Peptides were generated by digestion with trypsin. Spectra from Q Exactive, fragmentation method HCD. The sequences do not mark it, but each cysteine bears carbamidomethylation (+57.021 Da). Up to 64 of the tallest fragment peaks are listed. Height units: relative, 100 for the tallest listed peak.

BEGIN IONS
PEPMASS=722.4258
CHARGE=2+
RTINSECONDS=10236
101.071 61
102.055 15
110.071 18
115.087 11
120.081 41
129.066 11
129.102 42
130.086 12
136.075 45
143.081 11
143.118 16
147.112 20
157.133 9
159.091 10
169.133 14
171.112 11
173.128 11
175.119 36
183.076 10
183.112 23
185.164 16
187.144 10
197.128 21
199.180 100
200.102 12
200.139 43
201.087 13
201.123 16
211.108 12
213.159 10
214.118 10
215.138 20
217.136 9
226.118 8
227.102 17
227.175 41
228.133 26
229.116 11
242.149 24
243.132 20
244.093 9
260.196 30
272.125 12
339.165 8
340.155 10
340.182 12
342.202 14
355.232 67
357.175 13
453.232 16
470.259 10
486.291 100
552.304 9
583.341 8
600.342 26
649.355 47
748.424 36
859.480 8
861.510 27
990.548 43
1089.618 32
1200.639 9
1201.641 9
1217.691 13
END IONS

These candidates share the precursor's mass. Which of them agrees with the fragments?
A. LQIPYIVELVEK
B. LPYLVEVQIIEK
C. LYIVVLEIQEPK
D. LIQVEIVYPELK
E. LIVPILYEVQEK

Candidate D, LIQVEIVYPELK. Per candidate, the matched b and y ions number 4 for A, 1 for B, 1 for C, 11 for D and 3 for E.

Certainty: 99%
Ion assignments: 101.07 immonium Q, 102.06 immonium E, 129.10 y1-H2O, 130.09 y1-NH3, 136.08 immonium Y, 147.11 y1, 185.16 int(IV-CO), 199.18 a2, 200.14 int(QV-CO), 201.12 int(VE-CO), 211.11 int(VE-H2O), 213.16 int(IV), 215.14 int(EI-CO), 227.10 int(PE), 227.18 b2, 228.13 int(QV), 229.12 int(VE), 242.15 int(IQ), 243.13 int(EI), 260.20 y2, 339.17 int(QVE-H2O), 342.20 int(VEI), 355.23 b3, 357.18 int(QVE), 470.26 int(IQVE), 486.29 y4, 583.34 b5, 600.34 y10-H2O^2+, 649.36 y5, 748.42 y6, 861.51 y7, 990.55 y8, 1089.62 y9, 1200.64 y10-NH3, 1201.64 y10-NH3 13C